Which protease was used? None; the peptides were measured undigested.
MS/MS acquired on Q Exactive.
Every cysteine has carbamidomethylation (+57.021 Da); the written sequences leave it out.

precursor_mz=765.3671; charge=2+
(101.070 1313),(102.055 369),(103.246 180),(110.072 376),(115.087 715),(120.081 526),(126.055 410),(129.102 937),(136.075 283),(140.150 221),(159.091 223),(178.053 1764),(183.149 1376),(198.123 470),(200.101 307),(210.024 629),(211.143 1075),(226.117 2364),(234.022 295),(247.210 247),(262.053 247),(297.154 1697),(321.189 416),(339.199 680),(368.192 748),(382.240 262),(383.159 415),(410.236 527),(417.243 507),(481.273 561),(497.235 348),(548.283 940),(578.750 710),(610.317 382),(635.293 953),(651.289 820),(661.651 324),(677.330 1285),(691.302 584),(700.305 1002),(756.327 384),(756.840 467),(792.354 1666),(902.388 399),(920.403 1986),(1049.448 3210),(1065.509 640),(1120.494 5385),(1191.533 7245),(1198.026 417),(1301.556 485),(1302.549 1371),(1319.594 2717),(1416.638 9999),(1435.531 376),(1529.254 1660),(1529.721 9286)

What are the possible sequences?
  LPQAAEQDEMRLE	firm

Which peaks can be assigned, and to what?
- 417.243: y3
- 548.283: y4
- 677.330: y5
- 792.354: y6
- 920.403: y7
- 1049.448: y8
- 1120.494: y9
- 1191.533: y10
- 1319.594: y11
- 1416.638: y12
- 211.143: b2
- 339.199: b3
- 410.236: b4
- 481.273: b5
- 610.317: b6
- 635.293: b11++
- 902.388: y7-H2O
- 1301.556: y11-H2O
- 1302.549: y11-NH3
- 651.289: y11-H2O++
- 700.305: y12-NH3++
- 321.189: b3-H2O
- 183.149: a2
- 382.240: a4
- 756.840: p-NH3++
- 1529.721: p
- 198.123: int(PQ-CO)
- 200.101: int(QA)
- 226.117: int(PQ)
- 297.154: int(PQA)
- 368.192: int(PQAA)
- 497.235: int(PQAAE)
- 101.070: imm(Q)
- 102.055: imm(E)

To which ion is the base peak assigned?
m/z 1416.638 corresponds to y12, i.e. the last 12 residues (PQAAEQDEMRLE), charge 1+.

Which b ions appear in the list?
b2, b3, b4, b5, b6 and b11.

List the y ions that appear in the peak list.
y3, y4, y5, y6, y7, y8, y9, y10, y11 and y12.